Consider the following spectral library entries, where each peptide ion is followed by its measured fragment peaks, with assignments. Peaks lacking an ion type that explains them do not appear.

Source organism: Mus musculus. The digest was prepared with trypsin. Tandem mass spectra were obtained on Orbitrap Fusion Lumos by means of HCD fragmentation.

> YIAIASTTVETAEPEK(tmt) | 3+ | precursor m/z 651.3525
136.076[0.276] "Imm-Y"
145.097[0.022] "int TA-CO"
157.134[0.035] "int IA-CO"
173.092[0.057] "int TA"
173.128[0.025] "int TV-CO"
185.128[0.044] "int IA"
201.087[0.024] "int AE"
201.123[0.044] "int TV"
229.118[0.022] "int VE"
230.170[0.134] "whole tag"
249.160[0.385] "a2"
256.166[0.029] "int AIA"
277.155[0.214] "b2"
301.689[0.182] "y3++"
302.135[0.023] "int ETA"
348.192[0.163] "b3"
376.276[0.417] "y1"
433.280[0.021] "a4"
443.735[0.157] "y6-NH3++"
461.276[0.026] "b4"
487.308[0.050] "y2-H2O"
505.319[0.292] "y2"
532.313[0.024] "b5"
584.361[0.030] "y3-H2O"
602.371[1.000] "y3"
658.351[0.073] "y10-H2O++"
713.404[0.120] "y4-H2O"
731.414[0.149] "y4"
785.419[0.053] "y5-NH3"
802.451[0.078] "y5"
803.431[0.029] "b8-H2O"
903.498[0.063] "y6"
1014.532[0.027] "y7-H2O"
1032.540[0.052] "y7"
1131.611[0.021] "y8"
P(correct): 99%

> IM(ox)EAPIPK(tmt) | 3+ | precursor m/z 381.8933
183.076[0.016] "int EA-H2O"
183.149[0.115] "int PI-CO"
197.128[0.047] "b2-CH4SO"
201.087[0.017] "int EA"
211.144[0.038] "int PI"
230.170[0.332] "whole tag"
237.168[0.195] "y2++"
249.090[0.017] "int M(ox)E-CO"
259.075[0.056] "int M(ox)E-H2O"
261.127[0.337] "b2"
277.085[0.197] "int M(ox)E"
326.171[0.083] "b3-CH4SO"
330.112[0.120] "int M(ox)EA-H2O"
348.122[0.235] "int M(ox)EA"
359.249[0.024] "y1-NH3"
362.173[0.028] "a3"
372.159[0.015] "b3-H2O"
376.276[0.868] "y1"
390.169[0.535] "b3"
397.208[0.096] "b4-CH4SO"
433.211[0.053] "a4"
461.206[0.245] "b4"
473.328[1.000] "y2"
530.264[0.024] "a5"
558.261[0.019] "b5"
P(correct): 99%